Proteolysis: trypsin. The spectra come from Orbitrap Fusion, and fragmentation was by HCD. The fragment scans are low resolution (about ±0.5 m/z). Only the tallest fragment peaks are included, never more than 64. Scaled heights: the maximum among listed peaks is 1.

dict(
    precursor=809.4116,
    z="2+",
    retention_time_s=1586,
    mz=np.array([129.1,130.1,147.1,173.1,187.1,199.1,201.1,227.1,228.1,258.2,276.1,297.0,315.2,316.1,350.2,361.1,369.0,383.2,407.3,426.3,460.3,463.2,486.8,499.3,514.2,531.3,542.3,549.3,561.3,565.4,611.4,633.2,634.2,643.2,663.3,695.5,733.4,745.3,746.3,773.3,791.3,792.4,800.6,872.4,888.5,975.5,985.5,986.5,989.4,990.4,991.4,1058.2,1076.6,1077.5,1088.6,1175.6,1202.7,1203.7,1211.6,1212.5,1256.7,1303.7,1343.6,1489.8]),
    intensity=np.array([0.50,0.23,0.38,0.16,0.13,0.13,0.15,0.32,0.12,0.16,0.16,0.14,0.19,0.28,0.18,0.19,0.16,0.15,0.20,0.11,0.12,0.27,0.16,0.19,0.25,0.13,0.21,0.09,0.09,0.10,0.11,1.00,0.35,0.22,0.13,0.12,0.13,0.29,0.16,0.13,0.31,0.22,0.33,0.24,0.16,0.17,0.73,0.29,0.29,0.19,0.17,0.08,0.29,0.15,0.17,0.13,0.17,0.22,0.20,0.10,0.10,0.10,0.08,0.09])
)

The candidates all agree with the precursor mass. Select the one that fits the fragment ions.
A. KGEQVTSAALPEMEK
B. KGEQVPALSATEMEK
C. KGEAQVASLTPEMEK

A, sequence KGEQVTSAALPEMEK.

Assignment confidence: 0.99
Peak identities: 129.1 (y1-H2O); 147.1 (y1); 258.2 (y2-H2O); 276.1 (y2); 297.0 (b3-H2O); 315.2 (b3); 407.3 (y3); 426.3 (b4-NH3); 514.2 (a5); 542.3 (b5); 633.2 (y5); 634.2 (y5+i); 643.2 (b6); 745.3 (y14^2); 800.6 (prec-H2O^2); 872.4 (b9); 888.5 (y8); 975.5 (y9); 985.5 (b10); 986.5 (b10+i); 1076.6 (y10); 1077.5 (y10+i); 1175.6 (y11); 1211.6 (b12); 1212.5 (b12+i); 1303.7 (y12); 1489.8 (y14)